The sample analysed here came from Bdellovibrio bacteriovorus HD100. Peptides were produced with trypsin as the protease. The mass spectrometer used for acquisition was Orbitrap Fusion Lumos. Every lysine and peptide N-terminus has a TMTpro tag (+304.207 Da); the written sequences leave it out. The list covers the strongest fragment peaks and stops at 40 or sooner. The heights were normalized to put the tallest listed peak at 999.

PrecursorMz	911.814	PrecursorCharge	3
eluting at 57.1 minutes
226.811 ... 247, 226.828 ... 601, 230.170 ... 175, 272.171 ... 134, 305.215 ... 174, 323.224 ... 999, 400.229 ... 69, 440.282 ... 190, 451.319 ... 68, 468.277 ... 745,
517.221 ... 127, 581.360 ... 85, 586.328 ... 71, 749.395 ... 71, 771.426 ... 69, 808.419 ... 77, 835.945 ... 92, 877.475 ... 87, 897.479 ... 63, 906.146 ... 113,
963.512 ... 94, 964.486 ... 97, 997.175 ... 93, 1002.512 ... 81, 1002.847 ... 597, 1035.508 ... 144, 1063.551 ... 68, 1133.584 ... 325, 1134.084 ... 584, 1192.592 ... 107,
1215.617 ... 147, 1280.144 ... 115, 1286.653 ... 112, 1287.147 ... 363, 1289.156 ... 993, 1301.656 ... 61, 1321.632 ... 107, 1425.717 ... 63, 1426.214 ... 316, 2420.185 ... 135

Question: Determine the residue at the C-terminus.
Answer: R, that is, arginine.

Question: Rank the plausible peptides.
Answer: YPNETAKEEVTNYSVQPR
Confidence in the match: 99%

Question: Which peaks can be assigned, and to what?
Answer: {"272.17": "y2", "305.22": "cleaved tag", "400.23": "y3", "440.28": "a1", "468.28": "b1", "586.33": "y5", "749.40": "y6", "771.43": "b8^2", "808.42": "b4", "835.95": "b9^2", "877.48": "y12^2", "906.15": "precursor-NH3^3", "963.51": "y14^2", "964.49": "y8", "1063.55": "y9", "1133.58": "y17^2", "1134.08": "y17^2 M+1", "1192.59": "y10", "1321.63": "y11"}

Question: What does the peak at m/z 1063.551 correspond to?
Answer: The ion y9 gives the peak at m/z 1063.551; it corresponds to the last 9 residues (VTNYSVQPR), charge 1+.

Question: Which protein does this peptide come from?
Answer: Uncharacterized protein (Bd0997, Q6MP67), residues 78 to 95.

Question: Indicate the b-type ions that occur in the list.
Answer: b1, b4, b8 and b9.